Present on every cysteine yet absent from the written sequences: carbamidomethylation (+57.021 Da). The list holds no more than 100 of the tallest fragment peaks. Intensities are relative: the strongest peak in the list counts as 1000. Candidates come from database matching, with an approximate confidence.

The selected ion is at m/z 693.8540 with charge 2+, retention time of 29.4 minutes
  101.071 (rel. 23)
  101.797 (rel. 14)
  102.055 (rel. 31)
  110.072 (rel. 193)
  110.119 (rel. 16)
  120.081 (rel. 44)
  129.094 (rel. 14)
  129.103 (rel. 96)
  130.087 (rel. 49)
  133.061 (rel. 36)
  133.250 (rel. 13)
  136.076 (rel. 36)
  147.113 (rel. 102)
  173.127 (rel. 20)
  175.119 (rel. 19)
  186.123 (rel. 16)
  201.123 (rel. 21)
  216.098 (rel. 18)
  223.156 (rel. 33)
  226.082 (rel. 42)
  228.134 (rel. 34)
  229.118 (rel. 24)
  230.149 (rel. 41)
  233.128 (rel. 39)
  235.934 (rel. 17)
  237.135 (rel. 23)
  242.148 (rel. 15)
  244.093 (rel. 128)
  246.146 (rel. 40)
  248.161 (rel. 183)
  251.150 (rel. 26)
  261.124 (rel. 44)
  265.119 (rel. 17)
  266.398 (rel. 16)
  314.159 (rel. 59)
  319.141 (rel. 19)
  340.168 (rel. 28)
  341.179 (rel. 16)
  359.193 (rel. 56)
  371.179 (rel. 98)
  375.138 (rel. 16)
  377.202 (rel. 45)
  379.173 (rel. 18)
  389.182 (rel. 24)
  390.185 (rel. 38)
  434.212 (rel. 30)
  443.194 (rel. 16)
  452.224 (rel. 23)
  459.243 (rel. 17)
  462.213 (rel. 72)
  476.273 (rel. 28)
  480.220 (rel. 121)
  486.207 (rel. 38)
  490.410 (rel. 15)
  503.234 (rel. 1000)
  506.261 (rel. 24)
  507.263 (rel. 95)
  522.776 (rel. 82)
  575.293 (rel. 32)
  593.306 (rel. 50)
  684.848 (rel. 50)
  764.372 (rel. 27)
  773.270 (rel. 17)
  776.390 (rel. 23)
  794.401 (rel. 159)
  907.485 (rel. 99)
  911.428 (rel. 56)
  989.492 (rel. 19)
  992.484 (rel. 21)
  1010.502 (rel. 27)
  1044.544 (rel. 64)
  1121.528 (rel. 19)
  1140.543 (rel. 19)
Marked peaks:
102.055,a1
110.072,immonium H
120.081,immonium F
129.103,y1-H2O
130.087,y1-NH3
147.113,y1
201.123,int VE-CO
216.098,a2
223.156,int HI-CO
226.082,b2-H2O
229.118,int VE
230.149,y2-H2O
237.135,int VH
244.093,b2
248.161,y2
251.150,int HI
319.141,int GNF
359.193,y3-H2O
377.202,y3
452.224,a4
459.243,y4-NH3
462.213,b4-H2O
476.273,y4
480.220,b4
522.776,y9++
575.293,b5-H2O
593.306,b5
684.848,p-H2O++
764.372,b7
776.390,y7-H2O
794.401,y7
907.485,y8
911.428,b8
992.484,b9-H2O
1010.502,b9
1044.544,y9
1121.528,b10-H2O
Proposed peptides:
1. ENVHIGNFVETK - 99%
Modified residues: none
Chemical formula: C61H95N17O20
Theoretical neutral mass: 1385.6939 Da
Precursor mass error: -0.3 ppm
Share of listed intensity explained: 52%
Bond coverage: 9 of 11
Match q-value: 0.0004
Neutral mass: 1385.693 Da
Residues whose order the peaks leave open: E1-N2, G6-N7

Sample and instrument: Proteolytic enzyme: trypsin. These are HCD spectra acquired on Q Exactive HF.